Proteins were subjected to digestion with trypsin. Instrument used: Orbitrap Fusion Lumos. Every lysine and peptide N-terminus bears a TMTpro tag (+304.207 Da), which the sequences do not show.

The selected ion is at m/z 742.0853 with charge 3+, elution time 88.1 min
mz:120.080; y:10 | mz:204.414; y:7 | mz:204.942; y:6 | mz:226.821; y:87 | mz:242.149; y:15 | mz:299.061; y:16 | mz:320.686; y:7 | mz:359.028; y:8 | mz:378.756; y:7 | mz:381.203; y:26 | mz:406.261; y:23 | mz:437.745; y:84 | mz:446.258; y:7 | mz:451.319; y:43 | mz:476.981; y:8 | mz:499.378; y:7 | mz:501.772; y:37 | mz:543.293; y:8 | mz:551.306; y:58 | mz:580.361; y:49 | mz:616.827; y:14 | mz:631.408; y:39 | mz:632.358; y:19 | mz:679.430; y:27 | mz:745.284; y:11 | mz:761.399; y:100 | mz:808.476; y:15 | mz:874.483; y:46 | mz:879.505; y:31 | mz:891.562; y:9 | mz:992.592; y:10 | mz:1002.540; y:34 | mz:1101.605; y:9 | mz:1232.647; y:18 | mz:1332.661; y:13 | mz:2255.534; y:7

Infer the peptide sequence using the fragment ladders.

Neutral precursor mass: 2223.234 Da, from m/z 742.0853 at charge 3+.

y-ion series, C-terminus onward, starting at 19.018 (water plus a proton):
y1 451.319: +432.301 = K(+304.21)
y2 580.361: +129.042 = E
y3 679.430: +99.069 = V
y4 808.476: +129.046 = E
y5 879.505: +71.029 = A
y6 992.592: +113.087 = L/I
Taking the last y ion from MH+ leaves 1231.65 = an unassigned stretch

b series, N-terminal residue first, counted from a proton (1.007):
b1 406.261: +405.254 = T with the terminal +304.21
b3 632.358: +226.097 = possibly E + P (order not shown)
b4 761.399: +129.041 = E
b5 874.483: +113.084 = L/I
b6 1002.540: +128.057 = Q
b7 1101.605: +99.065 = V
b8 1232.647: +131.042 = M

Combined: T<gap 226.097>ELQVMLAEVEK. These steps give only the mass of each gap. Mass does not tell L from I, so L stands for either.

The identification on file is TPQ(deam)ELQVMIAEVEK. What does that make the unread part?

226.097 Da is PQ(deam), whose residues add up to 226.095.
Calculated mass 2223.232 Da; observed 2223.234 Da.

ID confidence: 95%
Annotation:
- 451.319: y1+
- 580.361: y2+
- 679.430: y3+
- 808.476: y4+
- 879.505: y5+
- 992.592: y6+
- 406.261: b1+
- 632.358: b3+
- 761.399: b4+
- 874.483: b5+
- 1002.540: b6+
- 1101.605: b7+
- 1232.647: b8+
- 242.149: int. LQ